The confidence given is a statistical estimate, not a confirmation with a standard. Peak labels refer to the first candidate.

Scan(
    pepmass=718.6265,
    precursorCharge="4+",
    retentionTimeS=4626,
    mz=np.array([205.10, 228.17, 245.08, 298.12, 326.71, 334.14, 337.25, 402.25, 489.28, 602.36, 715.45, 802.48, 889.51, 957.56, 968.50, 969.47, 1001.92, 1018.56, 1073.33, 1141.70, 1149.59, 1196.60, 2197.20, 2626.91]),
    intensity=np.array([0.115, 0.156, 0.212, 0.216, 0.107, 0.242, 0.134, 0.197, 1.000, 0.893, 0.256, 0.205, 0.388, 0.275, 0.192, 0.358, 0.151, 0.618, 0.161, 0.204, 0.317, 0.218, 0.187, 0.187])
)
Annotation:
402.25	y3
489.28	y4
602.36	y5
715.45	y6
802.48	y7
889.51	y8
1018.56	y9
1149.59	y10
228.17	b2
968.50	b9
1196.60	b11
245.08	internal DE
First choice: KVPLNEETGIDELGNLMESSILSLNR (highly likely, 90%)
Monoisotopic mass: 2870.4695 Da
Cleavages seen: 11 of 25
Measured neutral mass: 2870.477 Da
Residues whose order the peaks leave open: K1-V2, P3-G9, I10-D11, E12-L16, L24-R26

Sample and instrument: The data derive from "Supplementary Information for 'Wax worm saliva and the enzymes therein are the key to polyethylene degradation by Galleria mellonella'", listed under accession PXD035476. Taxonomy: Galleria mellonella. Conditions of this sample: material: saliva; time: larva; medium: beeswax. Enzyme: trypsin. The instrument used was Q Exactive HF.